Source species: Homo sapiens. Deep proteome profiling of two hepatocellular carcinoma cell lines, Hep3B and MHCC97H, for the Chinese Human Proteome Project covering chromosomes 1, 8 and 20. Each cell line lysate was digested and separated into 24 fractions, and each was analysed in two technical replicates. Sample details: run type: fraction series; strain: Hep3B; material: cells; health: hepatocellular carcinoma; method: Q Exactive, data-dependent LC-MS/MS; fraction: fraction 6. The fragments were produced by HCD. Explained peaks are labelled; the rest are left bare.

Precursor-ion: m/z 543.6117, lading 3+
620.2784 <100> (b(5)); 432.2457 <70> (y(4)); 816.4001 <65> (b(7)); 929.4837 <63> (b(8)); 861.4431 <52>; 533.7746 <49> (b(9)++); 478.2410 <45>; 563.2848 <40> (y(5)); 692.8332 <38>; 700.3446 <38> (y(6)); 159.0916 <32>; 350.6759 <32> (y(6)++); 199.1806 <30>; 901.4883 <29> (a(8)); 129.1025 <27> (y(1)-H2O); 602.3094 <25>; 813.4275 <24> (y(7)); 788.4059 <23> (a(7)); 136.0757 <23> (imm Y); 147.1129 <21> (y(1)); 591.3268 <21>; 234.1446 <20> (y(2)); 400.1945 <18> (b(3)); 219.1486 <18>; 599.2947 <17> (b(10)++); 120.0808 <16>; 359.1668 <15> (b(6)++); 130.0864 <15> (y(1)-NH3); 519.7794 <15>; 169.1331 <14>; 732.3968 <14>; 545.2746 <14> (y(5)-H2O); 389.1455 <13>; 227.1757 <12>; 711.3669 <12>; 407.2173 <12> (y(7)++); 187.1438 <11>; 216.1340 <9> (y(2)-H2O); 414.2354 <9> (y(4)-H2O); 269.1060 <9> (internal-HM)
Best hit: RNEYGPVLHMPTSK
Match probability: 99%
PTMs: none | Elemental formula: C71H113N21O21S | Calculated mass: 1627.8141 Da | Mass error: -0.5 ppm | Backbone bonds with an ion: 9 of 13 | From protein: Pleiotropic regulator 1 (PLRG1, O43660) | Location: 49-62 | Neutral mass: 1627.813 Da | Residues whose order the peaks leave open: R1-E3, Y4-G5, P11-T12